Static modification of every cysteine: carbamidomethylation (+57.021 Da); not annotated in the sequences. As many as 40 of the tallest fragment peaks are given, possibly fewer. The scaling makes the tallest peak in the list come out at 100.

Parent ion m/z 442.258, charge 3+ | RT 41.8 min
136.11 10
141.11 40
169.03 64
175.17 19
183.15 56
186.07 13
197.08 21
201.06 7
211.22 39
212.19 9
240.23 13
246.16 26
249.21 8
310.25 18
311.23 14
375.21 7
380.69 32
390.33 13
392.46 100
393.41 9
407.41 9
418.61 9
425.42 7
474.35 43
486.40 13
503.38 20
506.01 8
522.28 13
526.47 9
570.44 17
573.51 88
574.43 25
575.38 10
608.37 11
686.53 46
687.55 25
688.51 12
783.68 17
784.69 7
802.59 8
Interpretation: ANPAAVNALLKDK
Probability correct: 99%
Other contenders: none
Modifications: none | Elemental formula: C58H101N17O18 | Calculated monoisotopic mass: 1323.7510 Da | Explained intensity: 26% | Species: Methylorubrum extorquens | Observed mass: 1323.752 Da | Stretches of unproven order: A1-N2, V6-L9, K11-K13
Fragment assignments: 390.33 [y3 +KDK] | 503.38 [y4 +L] | 522.28 [y10^2] | 570.44 [y11^2 +P] | 380.69 [y11^3] | 186.07 [b2 +AN] | 425.42 [b5 +PAA] | 392.46 [y7-18^2] | 407.41 [b5-18] | 486.40 [y9^2 or y4-17]

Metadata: Derived from Methylorubrum extorquens PA1. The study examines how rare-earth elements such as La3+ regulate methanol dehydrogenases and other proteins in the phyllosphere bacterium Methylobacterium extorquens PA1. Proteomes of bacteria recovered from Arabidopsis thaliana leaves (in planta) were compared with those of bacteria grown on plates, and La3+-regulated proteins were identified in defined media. Recorded for this sample: strain: PA1; material: bacterial cells. Digest: trypsin. The peptide ions were fragmented by HCD; the mass spectrometer was Orbitrap Fusion. The fragment scans are low resolution (about ±0.5 m/z).